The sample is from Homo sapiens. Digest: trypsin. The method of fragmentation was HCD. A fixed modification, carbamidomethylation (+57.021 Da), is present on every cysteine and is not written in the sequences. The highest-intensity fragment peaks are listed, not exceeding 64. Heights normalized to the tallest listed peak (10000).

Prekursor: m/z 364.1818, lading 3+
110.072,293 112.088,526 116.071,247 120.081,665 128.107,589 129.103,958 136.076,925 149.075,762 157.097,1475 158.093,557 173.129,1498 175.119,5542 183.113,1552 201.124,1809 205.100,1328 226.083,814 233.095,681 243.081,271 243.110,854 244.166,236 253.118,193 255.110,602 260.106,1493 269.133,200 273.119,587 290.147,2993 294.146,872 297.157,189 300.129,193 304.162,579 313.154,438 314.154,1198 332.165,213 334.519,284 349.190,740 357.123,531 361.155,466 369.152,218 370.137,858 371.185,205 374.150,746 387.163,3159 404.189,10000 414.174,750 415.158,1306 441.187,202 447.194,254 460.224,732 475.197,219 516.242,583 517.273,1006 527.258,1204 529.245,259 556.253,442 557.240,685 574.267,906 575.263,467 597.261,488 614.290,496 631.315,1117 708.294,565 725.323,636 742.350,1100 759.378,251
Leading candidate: VTMQNLNDR (prob. 99%)
Theoretical neutral mass: 1089.5237 Da
Precursor mass error: -0.1 ppm
Share of listed intensity explained: 68%
Cleavages seen: 7 of 8
Stretches of unproven order: V1-T2
Ion assignments: {"imm(R-NH3)": 112.09, "y1-NH3": 158.09, "a2": 173.13, "y1": 175.12, "b2-H2O": 183.11, "b2": 201.12, "int(TM-CO)": 205.10, "int(TM)": 233.10, "int(QN)": 243.11, "int(MQ)": 260.11, "y2-NH3": 273.12, "y2": 290.15, "b3-H2O": 314.15, "b3": 332.17, "int(TMQ)": 361.16, "y6-H2O^2+": 371.19, "int(MQN)": 374.15, "y3-NH3": 387.16, "y3": 404.19, "b4": 460.22, "int(TMQN)": 475.20, "y4": 517.27, "b5-H2O": 556.25, "b5-NH3": 557.24, "b5": 574.27, "y5-NH3": 614.29, "y5": 631.32, "y6-NH3": 742.35, "y6": 759.38}